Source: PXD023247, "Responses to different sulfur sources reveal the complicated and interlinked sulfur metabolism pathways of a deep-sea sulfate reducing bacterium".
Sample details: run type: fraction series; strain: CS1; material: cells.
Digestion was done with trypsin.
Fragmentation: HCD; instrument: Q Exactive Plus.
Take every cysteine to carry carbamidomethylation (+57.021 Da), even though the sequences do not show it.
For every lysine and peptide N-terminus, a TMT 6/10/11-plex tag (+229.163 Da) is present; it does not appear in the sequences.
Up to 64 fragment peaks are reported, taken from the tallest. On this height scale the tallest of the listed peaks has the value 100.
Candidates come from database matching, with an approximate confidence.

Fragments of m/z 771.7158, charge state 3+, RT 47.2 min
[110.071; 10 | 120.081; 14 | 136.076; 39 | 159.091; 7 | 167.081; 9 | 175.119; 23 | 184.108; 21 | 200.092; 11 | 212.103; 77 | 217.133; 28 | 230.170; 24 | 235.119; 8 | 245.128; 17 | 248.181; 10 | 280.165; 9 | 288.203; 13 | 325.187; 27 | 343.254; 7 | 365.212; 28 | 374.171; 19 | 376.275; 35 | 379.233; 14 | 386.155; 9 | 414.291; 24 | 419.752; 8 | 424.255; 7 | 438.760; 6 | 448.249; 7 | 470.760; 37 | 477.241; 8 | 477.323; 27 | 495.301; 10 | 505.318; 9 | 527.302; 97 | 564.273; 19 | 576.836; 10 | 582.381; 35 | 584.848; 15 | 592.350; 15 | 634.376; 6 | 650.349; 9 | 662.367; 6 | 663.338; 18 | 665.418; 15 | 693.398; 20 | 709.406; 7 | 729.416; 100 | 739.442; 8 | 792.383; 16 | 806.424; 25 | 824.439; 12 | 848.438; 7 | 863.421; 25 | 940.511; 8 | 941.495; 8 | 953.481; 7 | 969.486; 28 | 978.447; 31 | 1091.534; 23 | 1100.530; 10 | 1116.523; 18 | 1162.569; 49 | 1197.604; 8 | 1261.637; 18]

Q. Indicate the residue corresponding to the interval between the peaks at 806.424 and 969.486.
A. The observed gap, 163.062, agrees with the residue mass of tyrosine (Y), 163.063.

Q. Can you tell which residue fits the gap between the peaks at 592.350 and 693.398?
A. Difference 101.048, in line with threonine (T) (residue mass 101.048).

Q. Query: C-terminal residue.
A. Lysine [K].

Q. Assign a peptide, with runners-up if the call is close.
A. VGFESGYM(+15.99)PFEMTDTK
Chance of being right: 0.99

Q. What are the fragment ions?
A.
m/z 120.081: F immonium
m/z 136.076: Y immonium
m/z 230.170: tag ion
m/z 374.171: internal PFE
m/z 376.275: y1
m/z 477.241: y6^2
m/z 477.323: y2
m/z 592.350: y3
m/z 634.376: a4
m/z 662.367: b4
m/z 693.398: y4
m/z 806.424: b6
m/z 824.439: y5
m/z 941.495: a7
m/z 953.481: y6
m/z 969.486: b7
m/z 1116.523: b8
m/z 1197.604: y8
Another precursor seems to contribute: LAPAM(+15.99)PNLVALDAEVSNSTR/3 at m/z 772.08, with y1 175.119, b2 414.291, y5 564.273, b4 582.381, y6 663.338, b5 729.416, y7 792.383, y8 863.421, b7 940.511, y9 978.447, y10 1091.534, y11 1162.569, y12 1261.637